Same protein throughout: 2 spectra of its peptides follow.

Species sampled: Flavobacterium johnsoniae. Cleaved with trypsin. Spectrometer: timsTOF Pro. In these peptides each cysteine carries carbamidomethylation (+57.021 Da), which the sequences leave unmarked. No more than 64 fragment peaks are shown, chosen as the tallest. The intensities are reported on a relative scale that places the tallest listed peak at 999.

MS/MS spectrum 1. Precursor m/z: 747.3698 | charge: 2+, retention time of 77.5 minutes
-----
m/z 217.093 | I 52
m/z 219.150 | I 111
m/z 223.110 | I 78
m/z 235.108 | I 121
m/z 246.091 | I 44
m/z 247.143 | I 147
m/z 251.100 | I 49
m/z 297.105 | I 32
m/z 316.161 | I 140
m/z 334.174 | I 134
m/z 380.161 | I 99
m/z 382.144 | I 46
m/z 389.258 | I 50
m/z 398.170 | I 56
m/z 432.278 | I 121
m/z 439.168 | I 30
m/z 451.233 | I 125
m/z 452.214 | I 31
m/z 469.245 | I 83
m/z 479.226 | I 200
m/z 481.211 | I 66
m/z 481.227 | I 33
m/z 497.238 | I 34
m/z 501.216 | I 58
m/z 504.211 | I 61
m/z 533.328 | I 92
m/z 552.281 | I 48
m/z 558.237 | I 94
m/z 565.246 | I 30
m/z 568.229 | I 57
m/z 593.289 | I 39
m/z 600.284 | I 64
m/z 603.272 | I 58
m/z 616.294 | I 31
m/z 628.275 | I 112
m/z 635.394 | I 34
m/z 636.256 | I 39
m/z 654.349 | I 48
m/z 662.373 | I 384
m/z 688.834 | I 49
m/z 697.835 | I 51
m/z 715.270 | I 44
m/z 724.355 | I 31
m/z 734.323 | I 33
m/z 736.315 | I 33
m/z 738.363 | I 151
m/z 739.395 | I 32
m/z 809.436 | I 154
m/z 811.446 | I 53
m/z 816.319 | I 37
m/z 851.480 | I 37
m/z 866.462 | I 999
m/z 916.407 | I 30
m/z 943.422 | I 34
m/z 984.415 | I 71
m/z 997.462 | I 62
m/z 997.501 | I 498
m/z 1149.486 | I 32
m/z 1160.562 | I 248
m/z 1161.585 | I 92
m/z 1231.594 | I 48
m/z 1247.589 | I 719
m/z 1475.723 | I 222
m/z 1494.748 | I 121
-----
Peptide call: VFSYMGFETSVVK [99%]
Peaks accounted for: 219.150: a2, 235.108: int. FS, 247.143: b2, 251.100: int. SY, 316.161: b3-H2O, 334.174: b3, 380.161: int. FSY-H2O, 382.144: int. SYM, 398.170: int. FSY, 432.278: y4, 469.245: a4, 479.226: b4-H2O, 497.238: b4, 533.328: y5, 600.284: a5, 628.275: b5, 662.373: y6, 688.834: y12-H2O²⁺, 697.835: y12²⁺, 738.363: prec-H2O²⁺, 809.436: y7, 866.462: y8, 997.501: y9, 1149.486: b10, 1160.562: y10, 1247.589: y11

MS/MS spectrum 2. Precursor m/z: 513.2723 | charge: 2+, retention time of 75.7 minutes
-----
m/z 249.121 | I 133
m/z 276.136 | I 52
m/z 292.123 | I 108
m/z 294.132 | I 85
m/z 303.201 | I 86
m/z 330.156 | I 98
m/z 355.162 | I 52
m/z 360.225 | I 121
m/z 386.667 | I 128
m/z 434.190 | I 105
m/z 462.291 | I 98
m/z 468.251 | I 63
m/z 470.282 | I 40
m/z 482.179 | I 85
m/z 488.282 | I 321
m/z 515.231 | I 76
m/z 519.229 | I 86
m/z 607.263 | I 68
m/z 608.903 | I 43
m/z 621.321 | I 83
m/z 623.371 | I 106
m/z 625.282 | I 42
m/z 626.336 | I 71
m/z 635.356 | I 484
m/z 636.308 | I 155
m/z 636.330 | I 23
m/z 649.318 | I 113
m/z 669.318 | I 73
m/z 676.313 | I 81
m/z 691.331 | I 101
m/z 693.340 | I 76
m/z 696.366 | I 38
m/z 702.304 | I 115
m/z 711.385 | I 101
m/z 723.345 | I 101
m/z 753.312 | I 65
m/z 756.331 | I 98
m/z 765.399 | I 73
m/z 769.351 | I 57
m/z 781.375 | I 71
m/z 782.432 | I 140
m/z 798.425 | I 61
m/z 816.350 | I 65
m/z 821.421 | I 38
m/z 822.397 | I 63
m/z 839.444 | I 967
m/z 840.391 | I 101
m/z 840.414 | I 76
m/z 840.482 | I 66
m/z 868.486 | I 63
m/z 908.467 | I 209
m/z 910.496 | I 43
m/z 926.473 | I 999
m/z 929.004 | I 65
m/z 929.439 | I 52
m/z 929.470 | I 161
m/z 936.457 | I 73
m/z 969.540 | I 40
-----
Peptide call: VSGFFQGVGK [99%]
Peaks accounted for: 276.136: int. FQ, 303.201: y3, 360.225: y4, 488.282: y5, 635.356: y6, 723.345: b7, 765.399: y7-NH3, 782.432: y7, 839.444: y8, 908.467: y9-H2O, 926.473: y9

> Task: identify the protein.
TonB-linked outer membrane protein, SusC/RagA family (SAMN05444388_102376, A0A1M5J463).

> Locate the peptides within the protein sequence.
VFSYMGFETSVVK (70-82), VSGFFQGVGK (942-951).

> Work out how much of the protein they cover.
Sequence coverage: 23/1095 residues, 2%.